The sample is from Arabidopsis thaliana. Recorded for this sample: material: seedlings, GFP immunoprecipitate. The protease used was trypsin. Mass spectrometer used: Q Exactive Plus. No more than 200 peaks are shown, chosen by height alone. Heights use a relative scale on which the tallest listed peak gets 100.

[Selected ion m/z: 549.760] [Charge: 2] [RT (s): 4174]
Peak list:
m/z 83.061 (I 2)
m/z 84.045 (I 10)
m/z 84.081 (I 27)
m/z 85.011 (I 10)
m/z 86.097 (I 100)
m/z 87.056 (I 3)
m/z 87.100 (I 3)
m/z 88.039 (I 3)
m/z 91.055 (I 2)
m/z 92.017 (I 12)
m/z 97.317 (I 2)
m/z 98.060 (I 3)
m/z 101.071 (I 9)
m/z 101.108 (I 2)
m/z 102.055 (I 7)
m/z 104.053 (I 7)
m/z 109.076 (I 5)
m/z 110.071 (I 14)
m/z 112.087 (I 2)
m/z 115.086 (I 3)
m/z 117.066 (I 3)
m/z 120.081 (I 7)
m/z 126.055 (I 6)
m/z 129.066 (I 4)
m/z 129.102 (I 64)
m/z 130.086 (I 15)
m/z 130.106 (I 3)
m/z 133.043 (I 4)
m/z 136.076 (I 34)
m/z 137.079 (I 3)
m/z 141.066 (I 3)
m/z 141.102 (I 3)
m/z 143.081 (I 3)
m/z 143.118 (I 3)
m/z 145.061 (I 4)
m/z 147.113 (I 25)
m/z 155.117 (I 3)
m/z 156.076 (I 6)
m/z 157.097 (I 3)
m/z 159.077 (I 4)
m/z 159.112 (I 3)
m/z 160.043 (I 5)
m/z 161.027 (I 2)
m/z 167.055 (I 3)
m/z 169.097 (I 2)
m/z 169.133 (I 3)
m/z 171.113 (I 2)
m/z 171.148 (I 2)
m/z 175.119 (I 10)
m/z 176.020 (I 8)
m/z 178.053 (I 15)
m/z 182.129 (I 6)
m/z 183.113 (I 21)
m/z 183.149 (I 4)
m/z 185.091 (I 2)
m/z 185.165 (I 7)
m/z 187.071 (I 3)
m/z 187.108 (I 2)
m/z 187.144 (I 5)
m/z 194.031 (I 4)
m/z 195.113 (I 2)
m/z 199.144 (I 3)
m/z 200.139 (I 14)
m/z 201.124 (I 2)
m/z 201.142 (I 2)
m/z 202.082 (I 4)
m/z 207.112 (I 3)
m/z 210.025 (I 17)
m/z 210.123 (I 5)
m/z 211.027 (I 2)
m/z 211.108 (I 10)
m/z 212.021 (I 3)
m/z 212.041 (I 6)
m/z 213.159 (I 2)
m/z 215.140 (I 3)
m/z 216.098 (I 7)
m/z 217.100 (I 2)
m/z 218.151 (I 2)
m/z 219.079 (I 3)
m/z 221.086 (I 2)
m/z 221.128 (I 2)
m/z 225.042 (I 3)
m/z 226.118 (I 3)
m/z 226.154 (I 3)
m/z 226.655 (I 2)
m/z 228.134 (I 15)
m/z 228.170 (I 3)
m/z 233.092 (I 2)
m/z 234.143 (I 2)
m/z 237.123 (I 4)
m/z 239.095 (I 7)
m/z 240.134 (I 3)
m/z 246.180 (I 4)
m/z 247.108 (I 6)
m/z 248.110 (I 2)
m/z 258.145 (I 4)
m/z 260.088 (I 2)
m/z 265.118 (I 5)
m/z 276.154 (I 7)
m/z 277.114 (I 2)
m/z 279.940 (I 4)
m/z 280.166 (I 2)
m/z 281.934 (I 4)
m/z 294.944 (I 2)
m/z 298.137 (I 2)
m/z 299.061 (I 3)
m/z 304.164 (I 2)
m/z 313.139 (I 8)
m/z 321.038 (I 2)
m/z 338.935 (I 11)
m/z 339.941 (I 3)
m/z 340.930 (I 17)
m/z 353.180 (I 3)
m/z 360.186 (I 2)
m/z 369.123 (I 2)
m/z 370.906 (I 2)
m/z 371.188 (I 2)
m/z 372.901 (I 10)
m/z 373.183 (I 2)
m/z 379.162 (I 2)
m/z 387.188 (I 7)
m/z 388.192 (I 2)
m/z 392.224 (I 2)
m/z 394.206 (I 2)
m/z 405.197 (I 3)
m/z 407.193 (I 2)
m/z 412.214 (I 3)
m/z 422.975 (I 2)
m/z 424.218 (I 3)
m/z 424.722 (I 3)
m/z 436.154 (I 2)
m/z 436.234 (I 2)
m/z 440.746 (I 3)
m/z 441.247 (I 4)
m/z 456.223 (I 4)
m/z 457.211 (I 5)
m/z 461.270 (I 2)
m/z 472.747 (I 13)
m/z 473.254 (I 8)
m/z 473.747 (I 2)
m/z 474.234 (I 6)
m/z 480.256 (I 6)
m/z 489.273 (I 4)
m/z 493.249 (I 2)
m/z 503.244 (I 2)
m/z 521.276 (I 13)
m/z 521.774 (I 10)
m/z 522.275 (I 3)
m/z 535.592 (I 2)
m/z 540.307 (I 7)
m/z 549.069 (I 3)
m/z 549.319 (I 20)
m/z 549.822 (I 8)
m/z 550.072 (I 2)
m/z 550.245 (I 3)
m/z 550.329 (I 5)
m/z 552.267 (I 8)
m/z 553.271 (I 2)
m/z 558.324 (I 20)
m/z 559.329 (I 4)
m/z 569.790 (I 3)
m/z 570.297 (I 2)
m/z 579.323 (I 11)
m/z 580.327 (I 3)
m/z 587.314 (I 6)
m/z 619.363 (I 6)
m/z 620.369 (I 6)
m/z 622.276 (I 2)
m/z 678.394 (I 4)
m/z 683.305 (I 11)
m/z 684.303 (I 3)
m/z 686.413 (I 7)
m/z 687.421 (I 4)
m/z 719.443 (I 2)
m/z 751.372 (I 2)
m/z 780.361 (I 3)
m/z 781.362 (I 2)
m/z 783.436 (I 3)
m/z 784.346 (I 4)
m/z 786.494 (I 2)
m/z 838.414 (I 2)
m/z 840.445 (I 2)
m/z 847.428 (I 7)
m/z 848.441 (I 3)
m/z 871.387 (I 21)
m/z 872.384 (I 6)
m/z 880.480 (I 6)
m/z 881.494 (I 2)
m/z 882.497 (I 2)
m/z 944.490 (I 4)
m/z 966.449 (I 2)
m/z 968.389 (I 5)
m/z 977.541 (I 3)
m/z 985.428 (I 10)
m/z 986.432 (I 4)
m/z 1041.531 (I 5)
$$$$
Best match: LNSTMFEEK
Estimated confidence: 99%
Lower-ranked matches: none in contention
Intensity explained: 35%
Measured neutral mass: 1097.505 Da
Assigned peaks:
147.113  y1
276.154  y2
405.197  y3
552.267  y4
683.305  y5
871.387  y7
985.428  y8
228.134  b2
129.102  y1-H2O
130.086  y1-NH3
258.145  y2-H2O
387.188  y3-H2O
210.123  b2-H2O
211.108  b2-NH3
298.137  b3-NH3
200.139  a2
84.045  imm. E-H2O
84.081  imm. K-NH3
86.097  imm. L/I
87.056  imm. N
101.108  imm. K
102.055  imm. E
104.053  imm. M
120.081  imm. F
87.100  imm. L/I isotope
130.106  y1-H2O isotope
201.142  a2 isotope
388.192  y3-H2O isotope
553.271  y4 isotope
684.303  y5 isotope
872.384  y7 isotope
986.432  y8 isotope